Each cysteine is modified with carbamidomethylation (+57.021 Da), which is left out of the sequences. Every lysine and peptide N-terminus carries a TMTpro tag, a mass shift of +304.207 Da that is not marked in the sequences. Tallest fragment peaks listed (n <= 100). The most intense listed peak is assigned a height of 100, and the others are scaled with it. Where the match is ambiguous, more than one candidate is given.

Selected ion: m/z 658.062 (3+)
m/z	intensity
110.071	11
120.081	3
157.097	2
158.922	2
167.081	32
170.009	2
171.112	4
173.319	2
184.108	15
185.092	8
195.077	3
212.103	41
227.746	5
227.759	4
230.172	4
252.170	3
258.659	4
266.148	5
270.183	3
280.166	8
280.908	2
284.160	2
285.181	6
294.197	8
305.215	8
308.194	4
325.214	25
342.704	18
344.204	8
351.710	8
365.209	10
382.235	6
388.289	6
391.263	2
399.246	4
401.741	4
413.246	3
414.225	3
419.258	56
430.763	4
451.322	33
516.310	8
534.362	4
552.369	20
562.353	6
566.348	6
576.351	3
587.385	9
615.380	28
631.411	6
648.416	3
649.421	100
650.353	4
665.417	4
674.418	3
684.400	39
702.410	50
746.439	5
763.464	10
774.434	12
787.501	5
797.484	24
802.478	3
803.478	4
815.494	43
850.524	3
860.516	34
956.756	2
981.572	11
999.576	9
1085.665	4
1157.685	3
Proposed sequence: NPVSLPSLPNPTK
ID confidence: almost certain
Modified residues: only the fixed ones; Elemental formula: C77[13C]14H152N18[15N]4O25; Intensity explained: 77%; Protein: Activating transcription factor 7-interacting protein 1 (ATF7IP, Q6VMQ6); Precursor neutral mass: 1971.164 Da
What each peak is:
157.097 int. PS-CO
167.081 int. PS-H2O
184.108 int. PN-CO
185.092 int. PS
212.103 int. PN
266.148 int. PVS-H2O
284.160 int. PVS
305.215 whole tag
325.214 y3++
382.235 y4++
391.263 a1+
419.258 b1+
430.763 y5++
451.322 y1+
516.310 b2+
534.362 y2-H2O+
552.369 y2+
587.385 a3+
615.380 b3+
631.411 y3-H2O+
649.421 y3+
674.418 a4+
684.400 b4-H2O+
702.410 b4+
746.439 y4-NH3+
763.464 y4+
787.501 a5+
797.484 b5-H2O+
815.494 b5+
860.516 y5+
981.572 b7-H2O+
999.576 b7+
1157.685 y8+

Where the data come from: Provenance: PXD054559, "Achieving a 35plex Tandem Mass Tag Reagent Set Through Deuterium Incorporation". Sample organism: Homo sapiens. The sample: material: cells. Protease for the digest: trypsin. The technique used to fragment the peptides was HCD.